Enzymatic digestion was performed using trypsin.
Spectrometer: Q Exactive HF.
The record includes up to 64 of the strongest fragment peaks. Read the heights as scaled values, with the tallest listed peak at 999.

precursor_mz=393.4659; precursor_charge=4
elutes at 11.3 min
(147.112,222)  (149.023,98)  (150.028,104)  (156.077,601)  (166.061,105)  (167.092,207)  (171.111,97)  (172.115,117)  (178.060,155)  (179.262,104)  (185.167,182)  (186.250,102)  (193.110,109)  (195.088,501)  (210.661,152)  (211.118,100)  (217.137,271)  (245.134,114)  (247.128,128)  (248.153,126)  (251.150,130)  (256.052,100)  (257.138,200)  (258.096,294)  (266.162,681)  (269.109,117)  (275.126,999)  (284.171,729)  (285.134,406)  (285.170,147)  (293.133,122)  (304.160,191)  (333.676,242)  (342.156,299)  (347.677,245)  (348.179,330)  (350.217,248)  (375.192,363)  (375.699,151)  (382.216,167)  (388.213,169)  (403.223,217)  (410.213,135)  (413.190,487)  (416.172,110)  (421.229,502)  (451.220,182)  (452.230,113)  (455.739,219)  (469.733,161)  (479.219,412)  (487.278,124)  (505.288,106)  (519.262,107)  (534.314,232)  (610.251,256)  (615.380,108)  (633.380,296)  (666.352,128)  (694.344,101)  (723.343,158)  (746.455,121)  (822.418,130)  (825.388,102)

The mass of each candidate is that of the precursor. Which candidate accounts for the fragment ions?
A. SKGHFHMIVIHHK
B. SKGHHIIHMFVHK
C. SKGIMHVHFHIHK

The answer is A.

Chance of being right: 99%
Identified fragments:
- 284.171: y2
- 266.162: y2-H2O
- 421.229: y3
- 413.190: b7²⁺
- 342.156: GHF internal
- 633.380: y5
- 350.217: VIH internal
- 347.677: b6²⁺
- 534.314: y4
- 147.112: y1
- 382.216: a4
- 469.733: b8²⁺
- 410.213: b4
- 487.278: VIHH internal
- 746.455: y6
- 416.172: FHM internal
- 519.262: b9²⁺
- 825.388: b7
- 694.344: b6
- 211.118: y3²⁺